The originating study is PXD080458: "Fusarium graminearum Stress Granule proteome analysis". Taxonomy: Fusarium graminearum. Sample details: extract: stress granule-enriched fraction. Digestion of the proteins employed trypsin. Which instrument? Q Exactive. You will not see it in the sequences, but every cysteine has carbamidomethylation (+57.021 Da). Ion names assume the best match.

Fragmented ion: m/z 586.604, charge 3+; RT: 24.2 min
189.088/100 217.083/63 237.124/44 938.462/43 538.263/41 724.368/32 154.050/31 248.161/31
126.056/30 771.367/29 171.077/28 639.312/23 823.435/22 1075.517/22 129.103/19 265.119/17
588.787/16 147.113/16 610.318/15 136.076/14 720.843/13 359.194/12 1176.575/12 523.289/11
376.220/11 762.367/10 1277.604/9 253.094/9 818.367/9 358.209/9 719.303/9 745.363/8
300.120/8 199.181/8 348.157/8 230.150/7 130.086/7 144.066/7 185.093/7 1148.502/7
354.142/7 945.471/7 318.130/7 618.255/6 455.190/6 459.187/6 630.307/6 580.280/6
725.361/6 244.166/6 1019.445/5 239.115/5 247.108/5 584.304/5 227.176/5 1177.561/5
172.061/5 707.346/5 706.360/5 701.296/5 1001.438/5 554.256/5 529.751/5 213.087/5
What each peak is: y1 = 147.113, y2 = 248.161, y3 = 376.220, y4 = 523.289, y5 = 610.318, y6 = 724.368, y7 = 823.435, y8 = 938.462, y9 = 1075.517, y9++ = 538.263, y10 = 1176.575, y10++ = 588.787, y11 = 1277.604, y11++ = 639.312, y12++ = 720.843, y13++ = 771.367, b2 = 217.083, b3 = 318.130, y1-H2O = 129.103, y1-NH3 = 130.086, y2-H2O = 230.150, y3-H2O = 358.209, y3-NH3 = 359.194, y6-H2O = 706.360, y6-NH3 = 707.346, y9-NH3++ = 529.751, y10-NH3++ = 580.280, y11-H2O++ = 630.307, y13-H2O++ = 762.367, b3-H2O = 300.120, b8-H2O++ = 459.187, a2 = 189.088, internal-TY-CO = 237.124, internal-TH = 239.115, internal-TY-H2O = 247.108, internal-HD = 253.094, internal-TY = 265.119, internal-THD = 354.142, internal-TTHD = 455.190, immonium Y = 136.076
Sequence: SETYTTHDVNSFQTK, 99%
Molecular formula: C75H112N20O29 | Calculated mass: 1756.7904 Da